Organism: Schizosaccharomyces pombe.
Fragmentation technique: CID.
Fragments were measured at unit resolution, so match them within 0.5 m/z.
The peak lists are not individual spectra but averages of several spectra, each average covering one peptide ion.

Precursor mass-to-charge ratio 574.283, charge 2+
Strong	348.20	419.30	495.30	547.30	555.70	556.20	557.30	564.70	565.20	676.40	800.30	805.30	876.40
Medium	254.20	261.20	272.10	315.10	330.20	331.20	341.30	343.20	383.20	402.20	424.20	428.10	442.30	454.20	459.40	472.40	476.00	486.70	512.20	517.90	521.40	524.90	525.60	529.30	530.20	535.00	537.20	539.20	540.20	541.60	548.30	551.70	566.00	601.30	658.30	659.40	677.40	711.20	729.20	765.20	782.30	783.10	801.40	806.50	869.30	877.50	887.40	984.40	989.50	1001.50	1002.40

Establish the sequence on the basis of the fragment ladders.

The precursor appears at m/z 574.283 with charge 2+; its neutral mass is 1146.551 Da.

The y series is read from the C-terminus and starts from water plus a proton (19.018):
y2 261.20: +242.18 = a gap that fits E + L/I, or K/Q + N (order open)
y3 348.20: +87.00 = S
y4 419.30: +71.10 = A
y5 547.30: +128.00 = K/Q
y6 676.40: +129.10 = E
y7 805.30: +128.90 = E
y8 876.40: +71.10 = A
y9 989.50: +113.10 = L/I
How far from the last y ion to MH+? 158.06 = a gap that fits A + S, or G + T (order open)

Take a proton (1.007) as the start and read the b series from the N-terminus:
b? 272.10: +271.09 = a gap that fits D + R (order open)
b? 343.20: +71.10 = A
b? 472.40: +129.20 = E
b? 601.30: +128.90 = E
b? 729.20: +127.90 = K/Q
b? 800.30: +71.10 = A
b? 887.40: +87.10 = S
b? 1001.50: +114.10 = N
Gap between the last b ion and the whole peptide (MH+, less water): 128.05 = K/Q

The steps fix {158.06}LAEE(K/Q)ASN(K/Q), where a mass stands for residues that they leave open. L stands for leucine or isoleucine, which have the same mass.

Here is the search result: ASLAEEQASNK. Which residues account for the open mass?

Gap 158.06 -> AS (158.069)
Calculated mass 1146.552 Da; observed 1146.551 Da.

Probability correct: 99%
Annotated peaks: b3-H2O 254.20, y2 261.20, b3 272.10, a4 315.10, b4 343.20, y3 348.20, y4-NH3 402.20, y4 419.30, b5-H2O 454.20, b5 472.40, y9++ 495.30, y5-H2O 529.30, y5 547.30, y5 13C 548.30, p-H2O++ 565.20, b6 601.30, y6-H2O 658.30, y6-NH3 659.40, y6 676.40, y6 13C 677.40, b7-H2O 711.20, b7 729.20, b8-H2O 782.30, b8 800.30, b8 13C 801.40, y7 805.30, b9-H2O 869.30, y8 876.40, y8 13C 877.50, b9 887.40, b10-NH3 984.40, y9 989.50, b10 1001.50